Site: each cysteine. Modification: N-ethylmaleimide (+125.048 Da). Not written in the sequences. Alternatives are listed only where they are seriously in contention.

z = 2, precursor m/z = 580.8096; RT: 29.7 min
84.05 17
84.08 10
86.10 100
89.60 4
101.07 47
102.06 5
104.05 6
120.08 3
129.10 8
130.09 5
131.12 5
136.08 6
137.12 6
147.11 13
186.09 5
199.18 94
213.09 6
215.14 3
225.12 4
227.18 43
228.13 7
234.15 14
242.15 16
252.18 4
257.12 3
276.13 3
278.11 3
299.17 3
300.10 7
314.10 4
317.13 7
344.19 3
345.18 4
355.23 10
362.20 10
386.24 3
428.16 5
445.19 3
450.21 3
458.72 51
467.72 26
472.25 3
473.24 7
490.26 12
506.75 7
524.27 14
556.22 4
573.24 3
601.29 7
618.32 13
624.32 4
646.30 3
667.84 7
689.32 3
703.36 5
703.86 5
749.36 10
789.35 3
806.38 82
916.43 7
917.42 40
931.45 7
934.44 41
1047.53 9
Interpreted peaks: y1 +K at 147.11 | y2 +S at 234.15 | y3 +Q at 362.20 | y4 +Q at 490.26 | y5 +Q at 618.32 | y6 +M at 749.36 | y7 +G at 806.38 | y8 +Q at 934.44 | y8^2+ at 467.72 | y9 +L at 1047.53 | y9^2+ at 524.27 | b2 +IL at 227.18 | b3 +Q at 355.23 | y1-18 at 129.10 | y1-17 at 130.09 | y3-18 at 344.19 | y3-17 at 345.18 | y4-18 at 472.25 | y4-17 at 473.24 | y5-17 at 601.29 | y7-17 at 789.35 | y8-18 at 916.43 | y8-17 at 917.42 | y8-18^2+ at 458.72 | a2 at 199.18 | int QG at 186.09 | int LQ at 242.15 | int QQ at 257.12 | int LQG at 299.17 | int QGM at 317.13 | int QGMQ at 445.19 | imm(Q-17) at 84.05 | imm(K-17) at 84.08 | imm(L/I) at 86.10 | imm(Q) at 101.07 | imm(M) at 104.05
Top candidate: ILQGMQQQSK (99%)
Molecular formula: C48H85N15O16S; Calculated mass: 1159.6019 Da; Share of listed intensity explained: 85%; Backbone bonds with an ion: 9 of 9; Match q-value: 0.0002; Source protein: Stress-induced-phosphoprotein 1 (Stip1, Q9VPN5); Position in protein: 387-396; Measured neutral mass: 1159.605 Da

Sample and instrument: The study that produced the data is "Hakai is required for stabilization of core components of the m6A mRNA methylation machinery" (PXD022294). The sample material stems from Drosophila melanogaster. S2R+ cells depleted by dsRNA over 6 days, MG132 for 6 h before RIPA lysis; SILAC heavy/light lysates mixed 1:1, in-gel trypsin digestion, C18 StageTips; LC-MS/MS on Q Exactive Plus, MaxQuant quantification. Recorded for this sample: strain: S2R+; material: cells; silac mix: Hakai knockdown (heavy) vs lacZ control knockdown (light), forward. Peptides were produced with trypsin as the protease. Note that the data were acquired on Q Exactive Plus with HCD fragmentation.